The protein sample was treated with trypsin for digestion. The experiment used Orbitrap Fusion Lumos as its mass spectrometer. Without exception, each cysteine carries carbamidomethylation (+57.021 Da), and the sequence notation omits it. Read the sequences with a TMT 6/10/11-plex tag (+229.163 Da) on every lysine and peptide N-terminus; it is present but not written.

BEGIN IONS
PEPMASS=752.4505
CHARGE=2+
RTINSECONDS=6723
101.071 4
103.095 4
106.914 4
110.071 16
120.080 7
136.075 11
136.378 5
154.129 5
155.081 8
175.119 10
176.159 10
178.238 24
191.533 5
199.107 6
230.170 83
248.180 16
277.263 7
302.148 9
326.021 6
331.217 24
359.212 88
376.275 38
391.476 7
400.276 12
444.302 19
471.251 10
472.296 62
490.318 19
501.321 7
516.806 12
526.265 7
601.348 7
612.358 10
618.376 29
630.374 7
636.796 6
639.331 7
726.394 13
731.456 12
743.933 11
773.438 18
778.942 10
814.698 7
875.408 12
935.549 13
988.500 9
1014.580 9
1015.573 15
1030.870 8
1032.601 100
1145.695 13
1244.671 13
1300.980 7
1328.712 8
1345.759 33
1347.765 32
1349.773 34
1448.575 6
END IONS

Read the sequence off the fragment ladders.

The precursor ion at m/z 752.4505 carries charge 2+, so its neutral mass is 1502.886 Da.

y-ion ladder, read starting at the C-terminus, from H2O plus a proton (19.018):
y1 376.275: +357.257 = K(+229.16)
y2 490.318: +114.043 = N
y3 618.376: +128.058 = Q
y4 731.456: +113.080 = L/I
y6 935.549: +204.093 = possibly F + G (order not shown)
y7 1032.601: +97.052 = P
y8 1145.695: +113.094 = L/I
From the last y ion to the intact peptide (MH+): 358.20 = E with the terminal +229.16

We read the b series from the N-terminus, starting from a proton (1.007):
b1 359.212: +358.205 = E with the terminal +229.16
b2 472.296: +113.084 = L/I
b 773.438: +301.142 = an open gap
b 1014.580: +241.142 = possibly L/I + Q (order not shown)
Last b ion to MH+ minus water: 471.30 = possibly K(+229.16) + N (order not shown)

Together the steps give ELP[204.093 Da]LQNK, with each open stretch written as its mass. L is written for L/I.

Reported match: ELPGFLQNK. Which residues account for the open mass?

GF weighs 204.090, for the gap of 204.093.
The peptide's calculated mass is 1502.886 Da.

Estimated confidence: 99%
Peak assignments: {"101.071": "imm(Q)", "120.080": "imm(F)", "155.081": "int PG", "230.170": "whole tag", "302.148": "int PGF", "331.217": "a1", "359.212": "b1", "376.275": "y1", "444.302": "a2", "472.296": "b2", "490.318": "y2", "516.806": "y7^2", "601.348": "y3-NH3", "618.376": "y3", "731.456": "y4", "743.933": "prec-NH3^2", "773.438": "b5", "935.549": "y6", "1014.580": "b7", "1015.573": "y7-NH3", "1032.601": "y7", "1145.695": "y8"}